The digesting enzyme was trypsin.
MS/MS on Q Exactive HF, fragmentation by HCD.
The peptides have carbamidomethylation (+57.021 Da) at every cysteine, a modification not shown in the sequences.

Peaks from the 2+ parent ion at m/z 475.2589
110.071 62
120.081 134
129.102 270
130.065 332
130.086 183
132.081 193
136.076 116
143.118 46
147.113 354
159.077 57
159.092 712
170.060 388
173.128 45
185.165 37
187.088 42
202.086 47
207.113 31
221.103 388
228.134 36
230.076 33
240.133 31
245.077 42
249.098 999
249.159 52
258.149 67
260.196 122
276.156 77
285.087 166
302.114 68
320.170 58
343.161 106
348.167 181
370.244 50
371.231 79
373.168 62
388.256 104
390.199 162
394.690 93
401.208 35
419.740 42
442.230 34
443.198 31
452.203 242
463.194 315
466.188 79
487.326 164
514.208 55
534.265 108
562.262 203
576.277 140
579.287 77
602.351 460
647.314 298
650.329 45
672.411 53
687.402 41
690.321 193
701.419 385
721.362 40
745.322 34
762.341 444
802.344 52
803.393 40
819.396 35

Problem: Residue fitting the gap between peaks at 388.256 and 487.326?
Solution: Measured gap 99.070 versus residue mass 99.068: a match to valine (V).

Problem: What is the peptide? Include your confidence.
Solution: [Gln->pyro-Glu]-QHVDVQLK
Reliability: 0.99

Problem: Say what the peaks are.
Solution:
249.098 → b2+
602.351 → y5+
221.103 → a2+
701.419 → y6+
147.113 → y1+
463.194 → b4+
129.102 → y1-H2O+
562.262 → b5+
690.321 → b6+
130.086 → y1-NH3+
348.167 → b3+
487.326 → y4+
260.196 → y2+
534.265 → a5+
343.161 → internal-DVQ
388.256 → y3+
371.231 → y3-NH3+
110.071 → immonium H
320.170 → a3+
370.244 → y3-H2O+
419.740 → y7++
228.134 → internal-VQ
442.230 → internal-VDVQ
Apparently also in the isolation window: WDAWNEK/2 at m/z 474.71, with y2+ 276.156, b2+ 302.114, y3+ 390.199, y4+ 576.277, y5+ 647.314, y6+ 762.341